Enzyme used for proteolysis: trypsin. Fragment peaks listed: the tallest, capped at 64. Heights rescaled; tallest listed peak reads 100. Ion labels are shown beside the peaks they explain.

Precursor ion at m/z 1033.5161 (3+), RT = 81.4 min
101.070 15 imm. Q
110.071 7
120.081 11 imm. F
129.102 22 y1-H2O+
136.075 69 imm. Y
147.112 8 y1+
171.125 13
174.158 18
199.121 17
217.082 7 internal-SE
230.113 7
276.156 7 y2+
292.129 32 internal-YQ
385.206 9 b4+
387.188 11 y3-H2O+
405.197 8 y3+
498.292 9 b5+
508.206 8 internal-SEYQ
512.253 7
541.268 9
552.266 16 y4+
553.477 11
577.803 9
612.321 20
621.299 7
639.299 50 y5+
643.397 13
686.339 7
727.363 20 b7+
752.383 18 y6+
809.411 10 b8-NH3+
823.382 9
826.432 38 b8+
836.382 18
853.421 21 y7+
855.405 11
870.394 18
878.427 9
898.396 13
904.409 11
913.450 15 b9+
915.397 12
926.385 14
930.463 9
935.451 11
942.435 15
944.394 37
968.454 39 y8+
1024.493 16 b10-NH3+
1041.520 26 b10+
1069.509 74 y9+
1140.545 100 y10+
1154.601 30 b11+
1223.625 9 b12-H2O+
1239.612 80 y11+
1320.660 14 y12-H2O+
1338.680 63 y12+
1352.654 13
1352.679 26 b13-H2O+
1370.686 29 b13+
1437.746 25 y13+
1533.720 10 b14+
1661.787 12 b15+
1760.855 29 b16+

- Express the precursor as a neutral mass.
  Using (m/z − 1.00728) × 3, the mass is 3097.526 Da.

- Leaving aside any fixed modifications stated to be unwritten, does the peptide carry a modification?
  No modification to report.

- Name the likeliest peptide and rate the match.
  VLDGLNDVSQLSEYQVVVATDTISFEEK
Probability correct: 99%

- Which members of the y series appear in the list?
  y1, y2, y3, y4, y5, y6, y7, y8, y9, y10, y11, y12 and y13.

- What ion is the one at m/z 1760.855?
  The peak at m/z 1760.855 belongs to b16+, i.e. the first 16 residues (VLDGLNDVSQLSEYQV), charge 1+.

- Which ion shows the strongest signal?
  The ion observed at m/z 1140.545 is y10+. It represents the last 10 residues (ATDTISFEEK), charge 1+.

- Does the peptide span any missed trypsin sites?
  Zero missed sites.